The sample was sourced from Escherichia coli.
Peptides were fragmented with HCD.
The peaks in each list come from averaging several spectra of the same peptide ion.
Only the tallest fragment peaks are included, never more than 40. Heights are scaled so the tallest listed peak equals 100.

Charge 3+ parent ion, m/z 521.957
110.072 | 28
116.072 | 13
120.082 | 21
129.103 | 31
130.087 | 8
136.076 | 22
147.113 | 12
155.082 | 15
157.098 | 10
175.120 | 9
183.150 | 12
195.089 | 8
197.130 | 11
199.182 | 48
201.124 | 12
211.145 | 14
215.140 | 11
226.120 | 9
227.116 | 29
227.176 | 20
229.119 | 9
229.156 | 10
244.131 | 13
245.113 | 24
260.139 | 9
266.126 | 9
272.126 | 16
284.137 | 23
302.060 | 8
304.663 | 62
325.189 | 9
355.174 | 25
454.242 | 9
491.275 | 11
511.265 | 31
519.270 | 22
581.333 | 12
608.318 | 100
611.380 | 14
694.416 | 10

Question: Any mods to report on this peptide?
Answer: No, there is none to report.

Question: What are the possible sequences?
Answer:
#1 LIGVDILTMPGVAGHA (prob. 99%)

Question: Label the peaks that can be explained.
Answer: 608.318 y7 | 304.663 y7^2 | 199.182 a2 | 511.265 y6 | 129.103 internal GV-CO | 227.116 y2 | 110.072 immonium H | 355.174 y4 | 284.137 y3 | 519.270 internal PGVAGH | 227.176 b2 | 272.126 internal GVD | 155.082 internal PG | 611.380 b6 | 201.124 internal DI-CO | 197.130 internal LT-H2O | 215.140 internal LT | 157.098 internal GV | 229.119 internal DI | 454.242 y5 | 266.126 y3-H2O | 325.189 internal PGVA | 195.089 internal GH

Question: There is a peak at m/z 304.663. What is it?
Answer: The peak at m/z 304.663 is assigned to y7^2, which represents the last 7 residues (PGVAGHA), charge 2+.

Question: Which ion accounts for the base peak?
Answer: The signal at m/z 608.318 is annotated y7: the last 7 residues (PGVAGHA), charge 1+.

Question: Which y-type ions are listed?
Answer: y2, y3, y4, y5, y6 and y7.